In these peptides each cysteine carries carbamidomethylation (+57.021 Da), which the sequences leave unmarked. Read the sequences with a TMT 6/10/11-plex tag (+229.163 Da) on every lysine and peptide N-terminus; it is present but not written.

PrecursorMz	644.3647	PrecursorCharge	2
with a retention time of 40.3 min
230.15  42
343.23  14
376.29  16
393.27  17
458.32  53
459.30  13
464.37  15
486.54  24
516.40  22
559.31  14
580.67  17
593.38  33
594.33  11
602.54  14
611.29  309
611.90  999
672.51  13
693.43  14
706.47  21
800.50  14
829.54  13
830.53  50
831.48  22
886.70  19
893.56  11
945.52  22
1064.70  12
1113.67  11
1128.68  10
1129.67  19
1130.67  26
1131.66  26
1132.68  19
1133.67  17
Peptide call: LDTLQNGAAR
Confidence: 90%
Runners-up: none found
Modified residues: only the fixed ones | Monoisotopic mass: 1286.7146 Da | Matched intensity: 9% | Backbone bonds with an ion: 4 of 9 | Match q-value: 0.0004 | Protein match: Uncharacterized protein (PCAL00307_LOCUS9173, A0A7S4E6S2) | Organism: Pelagomonas calceolata | Observed mass: 1286.715 Da | Order not shown by the fragments: T3-Q5, N6-A9
Peaks accounted for:
ion	m/z
b2	458.32
y8	830.53
y8 13C	831.48
y9	945.52
b5	800.50
b2 13C	459.30
b9	1113.67

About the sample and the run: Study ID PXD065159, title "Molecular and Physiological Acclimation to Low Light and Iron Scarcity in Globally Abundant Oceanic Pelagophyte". Sample source (organism): Pelagomonas calceolata. Conditions of this sample: strain: CCMP1756; material: cells; medium: Aquil synthetic seawater; mixed conditions: iron replete, deplete and resupply at high and low light, day and night, plus pooled reference; fraction: 9. The digest was prepared with trypsin. Peptides were fragmented with CID and the spectra were recorded on LTQ Orbitrap Velos. The fragment scans are low resolution (about ±0.5 m/z).